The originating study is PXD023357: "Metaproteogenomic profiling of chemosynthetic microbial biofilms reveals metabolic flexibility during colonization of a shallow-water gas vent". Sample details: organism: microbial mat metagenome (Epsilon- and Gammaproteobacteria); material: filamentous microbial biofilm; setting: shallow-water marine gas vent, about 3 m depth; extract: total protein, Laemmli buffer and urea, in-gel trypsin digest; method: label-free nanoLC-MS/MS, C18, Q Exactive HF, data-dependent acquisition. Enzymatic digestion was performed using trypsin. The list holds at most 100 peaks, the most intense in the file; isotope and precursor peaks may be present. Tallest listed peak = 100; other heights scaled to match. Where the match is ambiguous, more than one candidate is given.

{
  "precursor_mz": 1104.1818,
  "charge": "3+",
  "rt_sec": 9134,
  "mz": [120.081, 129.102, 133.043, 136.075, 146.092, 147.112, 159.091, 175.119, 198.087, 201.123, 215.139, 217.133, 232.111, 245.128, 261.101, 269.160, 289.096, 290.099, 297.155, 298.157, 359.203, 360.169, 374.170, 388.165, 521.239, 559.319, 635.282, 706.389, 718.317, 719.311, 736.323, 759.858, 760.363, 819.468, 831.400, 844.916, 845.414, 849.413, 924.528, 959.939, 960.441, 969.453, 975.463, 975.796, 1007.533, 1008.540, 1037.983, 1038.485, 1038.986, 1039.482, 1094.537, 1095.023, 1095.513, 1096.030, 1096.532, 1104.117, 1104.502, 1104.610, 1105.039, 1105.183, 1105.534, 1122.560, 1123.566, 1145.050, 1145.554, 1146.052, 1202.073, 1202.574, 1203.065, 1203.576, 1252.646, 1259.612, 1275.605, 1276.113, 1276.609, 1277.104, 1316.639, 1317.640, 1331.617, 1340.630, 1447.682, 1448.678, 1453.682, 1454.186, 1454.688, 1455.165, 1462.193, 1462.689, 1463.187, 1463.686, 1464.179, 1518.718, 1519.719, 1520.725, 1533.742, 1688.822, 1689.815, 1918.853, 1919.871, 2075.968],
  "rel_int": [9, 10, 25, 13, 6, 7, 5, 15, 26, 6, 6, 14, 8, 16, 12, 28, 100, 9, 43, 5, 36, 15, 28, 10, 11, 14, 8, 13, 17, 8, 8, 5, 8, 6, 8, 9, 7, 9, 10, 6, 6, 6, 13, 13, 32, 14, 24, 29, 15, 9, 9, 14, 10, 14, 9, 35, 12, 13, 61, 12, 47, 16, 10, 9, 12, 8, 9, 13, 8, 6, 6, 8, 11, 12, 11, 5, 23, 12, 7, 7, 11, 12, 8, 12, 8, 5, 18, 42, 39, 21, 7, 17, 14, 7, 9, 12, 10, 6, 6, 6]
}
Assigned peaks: 175.119 [y1]; 359.203 [y3]; 559.319 [y5]; 706.389 [y6]; 819.468 [y7]; 1007.533 [y9]; 1122.560 [y10]; 1259.612 [y11]; 1316.639 [y12]; 1447.682 [y13]; 1518.718 [y14]; 759.858 [y14^2+]; 1688.822 [y16]; 844.916 [y16^2+]; 1918.853 [y18]; 959.939 [y18^2+]; 1037.983 [y20^2+]; 1094.537 [y21^2+]; 1145.050 [y22^2+]; 1202.073 [y23^2+]; 1275.605 [y24^2+]; 1462.193 [y27^2+]; 289.096 [b3]; 388.165 [b4]; 245.128 [y2-NH3]; 1331.617 [y25-NH3^2+]; 1453.682 [y27-NH3^2+]; 261.101 [a3]; 360.169 [a4]; 201.123 [internal SL]; 215.139 [internal TI]; 374.170 [internal PFE]; 521.239 [internal PFEF]; 635.282 [internal PFEFN]; 736.323 [internal PFEFNT]; 120.081 [imm. F]; 133.043 [imm. C(cam)]; 290.099 [b3 isotope]; 760.363 [y14^2+ isotope]; 845.414 [y16^2+ isotope]; 960.441 [y18^2+ isotope]; 1008.540 [y9 isotope]; 1038.485 [y20^2+ isotope]; 1038.986 [y20^2+ 2nd isotope]; 1039.482 [y20^2+ 3rd isotope]; 1123.566 [y10 isotope]; 1145.554 [y22^2+ isotope]; 1146.052 [y22^2+ 2nd isotope]; 1202.574 [y23^2+ isotope]; 1276.113 [y24^2+ isotope]; 1276.609 [y24^2+ 2nd isotope]; 1277.104 [y24^2+ 3rd isotope]; 1317.640 [y12 isotope]; 1448.678 [y13 isotope]; 1454.186 [y27-NH3^2+ isotope]; 1454.688 [y27-NH3^2+ 2nd isotope]; 1462.689 [y27^2+ isotope]; 1463.187 [y27^2+ 2nd isotope]; 1463.686 [y27^2+ 3rd isotope]; 1519.719 [y14 isotope]; 1520.725 [y14 2nd isotope]; 1689.815 [y16 isotope]; 1919.871 [y18 isotope]
Proposed peptide: AGC(+57.02)VPFEFNTIGVDDGIAMGHDGMLFSLPSR (0.99)
Theoretical neutral mass: 3309.5257 Da; Error: -0.6 ppm; Bonds covered: 20 of 30